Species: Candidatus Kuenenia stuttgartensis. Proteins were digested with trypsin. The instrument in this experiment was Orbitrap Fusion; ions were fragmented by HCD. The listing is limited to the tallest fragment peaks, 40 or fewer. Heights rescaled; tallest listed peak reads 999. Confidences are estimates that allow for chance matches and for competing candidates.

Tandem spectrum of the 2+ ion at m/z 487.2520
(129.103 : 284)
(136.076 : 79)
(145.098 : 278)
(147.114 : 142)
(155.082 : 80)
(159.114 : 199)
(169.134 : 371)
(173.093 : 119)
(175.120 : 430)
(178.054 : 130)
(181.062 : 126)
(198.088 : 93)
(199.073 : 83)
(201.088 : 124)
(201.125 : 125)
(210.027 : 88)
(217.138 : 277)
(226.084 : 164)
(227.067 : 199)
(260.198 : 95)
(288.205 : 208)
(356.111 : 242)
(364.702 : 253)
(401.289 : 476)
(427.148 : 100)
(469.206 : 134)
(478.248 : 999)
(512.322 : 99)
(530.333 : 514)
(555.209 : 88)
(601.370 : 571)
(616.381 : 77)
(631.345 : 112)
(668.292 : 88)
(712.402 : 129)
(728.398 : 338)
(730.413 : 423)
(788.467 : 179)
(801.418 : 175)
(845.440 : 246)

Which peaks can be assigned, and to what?
173.093 [internal EA-CO], 175.120 [y(1)], 201.088 [internal EA], 226.084 [b(2)-H2O], 227.067 [b(2)-NH3], 288.205 [y(2)], 356.111 [b(3)-NH3], 401.289 [y(3)], 427.148 [b(4)-NH3], 478.248 [p-H2O++], 512.322 [y(4)-H2O], 530.333 [y(4)], 555.209 [b(5)-H2O], 601.370 [y(5)], 668.292 [b(6)-H2O], 712.402 [y(6)-H2O], 730.413 [y(6)], 845.440 [y(7)]

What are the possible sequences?
QDEAELIR, probability 99%

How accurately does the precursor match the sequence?
A theoretical m/z of 487.2511 puts the error at +1.9 ppm.

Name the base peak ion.
The peak at m/z 478.248 comes from p-H2O++, that is, the whole peptide after loss of water.